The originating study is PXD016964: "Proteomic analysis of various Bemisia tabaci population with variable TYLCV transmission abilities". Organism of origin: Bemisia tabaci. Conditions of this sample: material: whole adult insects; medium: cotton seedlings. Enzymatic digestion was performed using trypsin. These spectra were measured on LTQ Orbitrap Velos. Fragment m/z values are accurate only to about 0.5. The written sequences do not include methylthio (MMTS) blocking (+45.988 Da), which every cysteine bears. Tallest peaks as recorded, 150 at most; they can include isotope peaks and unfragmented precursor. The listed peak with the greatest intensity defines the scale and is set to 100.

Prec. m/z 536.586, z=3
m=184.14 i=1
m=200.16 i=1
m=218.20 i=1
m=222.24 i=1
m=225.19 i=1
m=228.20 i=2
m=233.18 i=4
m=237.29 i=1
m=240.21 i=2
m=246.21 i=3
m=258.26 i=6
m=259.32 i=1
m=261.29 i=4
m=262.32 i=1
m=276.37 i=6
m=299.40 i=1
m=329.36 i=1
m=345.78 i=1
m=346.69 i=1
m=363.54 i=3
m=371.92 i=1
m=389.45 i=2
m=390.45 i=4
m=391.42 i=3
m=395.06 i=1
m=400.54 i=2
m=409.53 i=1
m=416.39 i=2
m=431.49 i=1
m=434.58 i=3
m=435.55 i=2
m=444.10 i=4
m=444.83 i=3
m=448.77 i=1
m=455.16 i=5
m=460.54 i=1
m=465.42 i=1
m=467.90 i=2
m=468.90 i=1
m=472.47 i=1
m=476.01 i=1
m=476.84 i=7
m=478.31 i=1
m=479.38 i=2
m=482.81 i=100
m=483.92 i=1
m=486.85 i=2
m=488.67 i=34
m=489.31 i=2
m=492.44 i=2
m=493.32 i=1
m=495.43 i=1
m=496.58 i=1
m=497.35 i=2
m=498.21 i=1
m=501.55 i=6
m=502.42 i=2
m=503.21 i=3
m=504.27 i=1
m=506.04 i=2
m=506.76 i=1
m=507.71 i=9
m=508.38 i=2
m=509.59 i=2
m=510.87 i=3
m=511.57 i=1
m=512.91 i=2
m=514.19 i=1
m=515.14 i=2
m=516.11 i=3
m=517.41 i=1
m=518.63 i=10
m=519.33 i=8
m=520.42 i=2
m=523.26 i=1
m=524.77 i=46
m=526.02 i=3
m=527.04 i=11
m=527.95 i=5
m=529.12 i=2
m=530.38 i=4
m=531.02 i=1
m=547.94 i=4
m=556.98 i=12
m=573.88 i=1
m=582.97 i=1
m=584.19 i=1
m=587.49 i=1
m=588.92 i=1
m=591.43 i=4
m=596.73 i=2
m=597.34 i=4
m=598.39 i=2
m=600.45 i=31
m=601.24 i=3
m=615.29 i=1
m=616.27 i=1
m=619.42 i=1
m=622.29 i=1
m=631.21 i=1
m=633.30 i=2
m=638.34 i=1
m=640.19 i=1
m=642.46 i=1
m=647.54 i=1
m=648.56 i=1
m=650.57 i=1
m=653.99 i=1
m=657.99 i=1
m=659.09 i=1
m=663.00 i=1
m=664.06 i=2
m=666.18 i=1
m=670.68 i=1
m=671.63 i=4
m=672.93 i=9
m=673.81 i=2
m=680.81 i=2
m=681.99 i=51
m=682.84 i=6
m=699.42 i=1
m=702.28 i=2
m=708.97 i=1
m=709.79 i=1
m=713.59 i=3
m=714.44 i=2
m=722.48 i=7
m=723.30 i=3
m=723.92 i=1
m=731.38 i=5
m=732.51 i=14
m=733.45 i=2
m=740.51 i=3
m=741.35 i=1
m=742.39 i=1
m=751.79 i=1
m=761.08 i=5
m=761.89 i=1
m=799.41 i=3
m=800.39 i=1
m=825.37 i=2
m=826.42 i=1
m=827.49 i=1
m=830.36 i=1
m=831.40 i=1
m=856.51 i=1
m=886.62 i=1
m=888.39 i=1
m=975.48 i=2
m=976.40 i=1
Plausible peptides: {"SGTYSHSGPHYSVTK": "99%"}
Modifications: none
Formula: C70H102N20O24
Theoretical neutral mass: 1606.7376 Da
Cleavages seen: 9 of 14
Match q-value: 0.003
Protein: Cuticular protein (BEMITA_LOCUS4202, A0A9P0C8N0)
Residues: 25-39
Order taken from the database: G8-H10, Y11-T14
Ion assignments: 246.21 b3, 444.83 y8^2, 482.81 y13-18^3, 488.67 y9^2 or y13^3, 507.71 y14^3, 556.98 y10^2, 597.34 y5, 598.39 y5 iso1, 600.45 y11^2, 633.30 b6, 672.93 y12-18^2, 681.99 y12^2, 731.38 b14^2, 732.51 y13^2, 761.08 y14^2